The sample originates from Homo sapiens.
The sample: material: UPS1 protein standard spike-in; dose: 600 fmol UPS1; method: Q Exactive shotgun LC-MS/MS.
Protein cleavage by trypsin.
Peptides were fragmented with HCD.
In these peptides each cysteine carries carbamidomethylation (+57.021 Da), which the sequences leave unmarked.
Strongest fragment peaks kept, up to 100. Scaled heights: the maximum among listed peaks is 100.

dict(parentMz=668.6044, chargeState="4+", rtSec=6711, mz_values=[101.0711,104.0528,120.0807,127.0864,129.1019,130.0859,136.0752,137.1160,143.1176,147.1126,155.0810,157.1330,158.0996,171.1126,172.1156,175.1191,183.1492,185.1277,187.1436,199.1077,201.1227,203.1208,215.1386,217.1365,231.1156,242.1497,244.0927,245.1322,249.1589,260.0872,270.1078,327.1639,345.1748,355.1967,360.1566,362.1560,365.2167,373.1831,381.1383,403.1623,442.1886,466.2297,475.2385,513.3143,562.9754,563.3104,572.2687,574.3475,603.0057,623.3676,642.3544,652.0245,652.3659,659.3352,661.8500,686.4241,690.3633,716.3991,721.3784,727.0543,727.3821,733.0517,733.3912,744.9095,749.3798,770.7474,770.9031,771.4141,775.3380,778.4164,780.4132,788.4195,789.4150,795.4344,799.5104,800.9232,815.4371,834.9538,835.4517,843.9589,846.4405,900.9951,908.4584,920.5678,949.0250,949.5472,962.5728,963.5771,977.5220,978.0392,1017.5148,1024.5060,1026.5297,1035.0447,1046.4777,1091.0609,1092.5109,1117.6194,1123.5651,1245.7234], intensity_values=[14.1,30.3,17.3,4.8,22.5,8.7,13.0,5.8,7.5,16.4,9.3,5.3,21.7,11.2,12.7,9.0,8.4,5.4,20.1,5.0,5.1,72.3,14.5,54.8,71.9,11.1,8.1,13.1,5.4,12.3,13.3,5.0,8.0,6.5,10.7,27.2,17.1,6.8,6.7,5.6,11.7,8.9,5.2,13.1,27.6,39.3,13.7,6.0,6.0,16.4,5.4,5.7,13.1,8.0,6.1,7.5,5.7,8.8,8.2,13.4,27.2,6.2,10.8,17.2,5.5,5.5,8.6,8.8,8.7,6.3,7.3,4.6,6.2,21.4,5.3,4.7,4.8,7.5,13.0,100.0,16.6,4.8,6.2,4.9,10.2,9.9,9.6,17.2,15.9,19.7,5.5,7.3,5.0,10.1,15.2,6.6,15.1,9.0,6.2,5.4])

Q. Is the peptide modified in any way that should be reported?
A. No reportable modification.

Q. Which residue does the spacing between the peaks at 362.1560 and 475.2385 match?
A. The difference is 113.0825, which corresponds to leucine or isoleucine (L/I), residue mass 113.0841.

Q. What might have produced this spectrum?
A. MVMIQDGPLPTGADKPLRITGDAFK (very high, 99%)

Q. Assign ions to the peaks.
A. imm. Q (101.07); imm. M (104.05); imm. F (120.08); internal-GP-CO (127.09); y1-H2O (129.10); y1-NH3 (130.09); y1 (147.11); internal-GP (155.08); internal-PT-CO (171.11); internal-IT-CO (187.14); internal-PT (199.11); a2 (203.12); internal-IT (215.14); internal-MI-CO (217.14); b2 (231.12); internal-IQ (242.15); internal-QD (244.09); internal-MI (245.13); internal-DGP (270.11); internal-PTGA (327.16); b3 (362.16); y3 (365.22); internal-PTGAD (442.19); b4 (475.24); y16+++ (562.98); y16+++ iso1 (563.31); y11++ (623.37); y19+++ (652.02); y20+++ (690.36); y13++ (716.40); y21+++ (733.05); y7-H2O (733.39); y14++ (744.91); y22+++ (770.75); b7 (775.34); y15++ (795.43); y16-H2O++ (834.95); y16-NH3++ (835.45); y16++ (843.96); y18++ (949.03); y19++ (977.52); y20-NH3++ (1026.53); y20++ (1035.04); y10 (1117.62); y11 (1245.72)

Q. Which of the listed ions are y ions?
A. y1, y3, y10, y11, y13, y14, y15, y16, y18, y19, y20, y21 and y22.

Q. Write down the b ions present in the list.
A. b2, b3, b4 and b7.

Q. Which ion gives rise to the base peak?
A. m/z 843.9589: y16++, the last 16 residues (PTGADKPLRITGDAFK), charge 2+.

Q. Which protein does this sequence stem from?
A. Far upstream element-binding protein 3 (FUBP3, Q96I24), residues 196 to 220.